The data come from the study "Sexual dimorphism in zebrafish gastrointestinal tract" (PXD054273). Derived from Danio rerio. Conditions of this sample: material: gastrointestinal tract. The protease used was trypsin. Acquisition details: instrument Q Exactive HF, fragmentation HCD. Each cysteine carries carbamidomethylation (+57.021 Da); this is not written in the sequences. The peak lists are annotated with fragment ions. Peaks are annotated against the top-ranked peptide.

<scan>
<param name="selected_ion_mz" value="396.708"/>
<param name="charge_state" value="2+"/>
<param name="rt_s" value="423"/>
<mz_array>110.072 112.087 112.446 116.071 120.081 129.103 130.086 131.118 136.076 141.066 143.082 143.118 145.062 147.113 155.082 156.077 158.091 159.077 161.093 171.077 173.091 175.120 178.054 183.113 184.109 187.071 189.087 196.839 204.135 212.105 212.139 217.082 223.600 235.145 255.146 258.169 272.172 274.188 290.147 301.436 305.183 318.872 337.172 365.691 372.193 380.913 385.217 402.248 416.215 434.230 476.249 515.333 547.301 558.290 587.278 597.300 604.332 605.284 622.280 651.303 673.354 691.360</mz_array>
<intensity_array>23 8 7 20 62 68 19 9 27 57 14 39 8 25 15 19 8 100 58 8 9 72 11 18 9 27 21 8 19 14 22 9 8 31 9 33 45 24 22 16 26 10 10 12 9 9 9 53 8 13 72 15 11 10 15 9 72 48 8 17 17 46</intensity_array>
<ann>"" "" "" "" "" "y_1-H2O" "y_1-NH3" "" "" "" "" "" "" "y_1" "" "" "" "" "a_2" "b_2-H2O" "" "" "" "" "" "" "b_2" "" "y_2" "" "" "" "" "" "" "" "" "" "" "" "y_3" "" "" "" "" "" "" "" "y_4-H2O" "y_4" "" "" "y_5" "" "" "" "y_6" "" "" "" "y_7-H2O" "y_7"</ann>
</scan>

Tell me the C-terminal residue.
K = lysine.

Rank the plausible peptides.
TSGLETGK (confident)

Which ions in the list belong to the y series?
y1, y2, y3, y4, y5, y6 and y7.

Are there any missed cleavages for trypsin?
No site was missed.

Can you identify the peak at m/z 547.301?
m/z: 547.301 | Ion: y_5 | Description: the last 5 residues (LETGK), charge 1+

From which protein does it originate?
Sodium/potassium-transporting ATPase subunit alpha (atp1a3b, Q4KMK4), residues 274 to 281; the same sequence is also encoded elsewhere (other genes: 1).